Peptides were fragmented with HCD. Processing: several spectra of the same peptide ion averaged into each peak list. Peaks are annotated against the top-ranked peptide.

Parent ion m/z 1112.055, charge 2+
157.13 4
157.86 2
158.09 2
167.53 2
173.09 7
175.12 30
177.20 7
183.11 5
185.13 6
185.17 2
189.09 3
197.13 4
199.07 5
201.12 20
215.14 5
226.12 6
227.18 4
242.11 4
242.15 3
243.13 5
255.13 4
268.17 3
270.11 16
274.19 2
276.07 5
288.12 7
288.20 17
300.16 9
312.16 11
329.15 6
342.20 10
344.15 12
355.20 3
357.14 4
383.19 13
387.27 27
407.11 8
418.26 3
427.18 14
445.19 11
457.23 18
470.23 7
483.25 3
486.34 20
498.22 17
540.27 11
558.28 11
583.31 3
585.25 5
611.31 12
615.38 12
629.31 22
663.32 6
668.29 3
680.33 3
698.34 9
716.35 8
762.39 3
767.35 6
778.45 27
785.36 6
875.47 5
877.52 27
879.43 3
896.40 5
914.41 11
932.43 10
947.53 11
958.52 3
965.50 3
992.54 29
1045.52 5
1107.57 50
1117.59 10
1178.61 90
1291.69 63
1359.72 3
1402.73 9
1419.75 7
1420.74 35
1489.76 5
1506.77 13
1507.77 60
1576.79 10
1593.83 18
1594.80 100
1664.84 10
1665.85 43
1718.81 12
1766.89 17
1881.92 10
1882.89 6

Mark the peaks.
175.12 y1
288.20 y2
387.27 y3
486.34 y4
615.38 y5
778.45 y6
877.52 y7
992.54 y8
1107.57 y9
1178.61 y10
1291.69 y11
1420.74 y12
1507.77 y13
1594.80 y14
1665.85 y15
1766.89 y16
1881.92 y17
342.20 b3
457.23 b4
558.28 b5
629.31 b6
716.35 b7
932.43 b9
158.09 y1-NH3
1402.73 y12-H2O
1489.76 y13-H2O
1576.79 y14-H2O
540.27 b5-H2O
611.31 b6-H2O
698.34 b7-H2O
785.36 b8-H2O
914.41 b9-H2O
201.12 a2
157.13 internal-LA-CO
173.09 internal-TA
185.13 internal-LA
215.14 internal-Q[+0.9840]L-CO
243.13 internal-Q[+0.9840]L
270.11 internal-DTA-H2O
288.12 internal-DTA
300.16 internal-LAD
344.15 internal-DLD
445.19 internal-DLDT
1882.89 y17 isotope

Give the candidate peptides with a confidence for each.
LDLDTASSQ[+0.9840]LADDVYEVVLR (confidence 0.99)